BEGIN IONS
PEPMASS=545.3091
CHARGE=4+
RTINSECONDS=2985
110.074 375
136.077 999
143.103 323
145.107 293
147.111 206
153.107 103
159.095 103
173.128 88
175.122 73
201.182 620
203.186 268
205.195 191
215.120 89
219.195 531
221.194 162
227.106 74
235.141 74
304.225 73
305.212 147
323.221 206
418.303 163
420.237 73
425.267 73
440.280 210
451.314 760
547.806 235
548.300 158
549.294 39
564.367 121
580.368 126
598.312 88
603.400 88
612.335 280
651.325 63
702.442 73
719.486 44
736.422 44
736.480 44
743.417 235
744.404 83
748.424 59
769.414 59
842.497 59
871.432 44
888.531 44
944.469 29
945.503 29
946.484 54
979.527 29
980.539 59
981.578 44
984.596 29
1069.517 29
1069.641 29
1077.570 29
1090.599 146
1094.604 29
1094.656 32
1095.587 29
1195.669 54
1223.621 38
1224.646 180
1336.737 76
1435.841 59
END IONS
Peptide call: (+304.21)-RFQIMNEIVYEK(+304.21)
Chance of being right: 99%
Close rivals: none
Modified residues: an iTRAQ 8-plex tag on the N-terminus and an iTRAQ 8-plex tag on K12
Monoisotopic mass: 2177.2128 Da
Intensity explained: 33%
Cleavages seen: 7 of 11
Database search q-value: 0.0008
Protein: U5 small nuclear ribonucleoprotein 200 kDa helicase (SNRNP200, O75643)
Precursor neutral mass: 2177.207 Da
Order taken from the database: R1-I4, M5-N6
Peak identities: 136.077 -> Y immonium, 305.212 -> cleaved tag, 425.267 -> b4 2+, 451.314 -> y1, 547.806 -> b6 2+, 580.368 -> y2, 612.335 -> b7 2+, 743.417 -> y3, 842.497 -> y4, 1077.570 -> b6-NH3, 1094.604 -> b6, 1336.737 -> b8

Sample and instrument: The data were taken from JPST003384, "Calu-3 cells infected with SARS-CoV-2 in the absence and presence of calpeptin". The sample analysed here came from Homo sapiens. Recorded for this sample: strain: Calu-3; material: cells. Digestion was done with trypsin. Measurements were performed with TripleTOF 5600 as the instrument.